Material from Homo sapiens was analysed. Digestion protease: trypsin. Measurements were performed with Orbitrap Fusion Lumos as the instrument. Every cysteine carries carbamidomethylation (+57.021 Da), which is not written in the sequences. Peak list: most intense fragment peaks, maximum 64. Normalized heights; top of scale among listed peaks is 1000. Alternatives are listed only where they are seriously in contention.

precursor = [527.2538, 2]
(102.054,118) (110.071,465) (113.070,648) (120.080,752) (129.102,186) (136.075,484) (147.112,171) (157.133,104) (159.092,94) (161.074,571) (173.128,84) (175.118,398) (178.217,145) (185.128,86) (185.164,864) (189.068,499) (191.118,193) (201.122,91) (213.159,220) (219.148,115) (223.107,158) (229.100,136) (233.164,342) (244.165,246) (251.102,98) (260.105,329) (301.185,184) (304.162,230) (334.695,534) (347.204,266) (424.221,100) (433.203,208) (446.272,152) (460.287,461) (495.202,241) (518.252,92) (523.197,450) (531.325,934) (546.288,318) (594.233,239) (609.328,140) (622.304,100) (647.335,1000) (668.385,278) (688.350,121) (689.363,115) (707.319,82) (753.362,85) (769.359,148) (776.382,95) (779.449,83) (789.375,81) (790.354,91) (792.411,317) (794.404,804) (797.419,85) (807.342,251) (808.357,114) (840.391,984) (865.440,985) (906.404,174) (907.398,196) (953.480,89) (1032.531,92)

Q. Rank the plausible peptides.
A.
1. GMAFTLEER, probability 0.99

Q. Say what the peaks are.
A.
175.118  y1+
304.162  y2+
433.203  y3+
546.288  y4+
647.335  y5+
794.404  y6+
865.440  y7+
189.068  b2+
260.105  b3+
424.221  y7-H2O++
161.074  a2+
518.252  precursor-H2O++
102.054  imm E
120.080  imm F

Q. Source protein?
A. NADP-dependent malic enzyme, mitochondrial (ME3, Q16798), residues 62 to 70.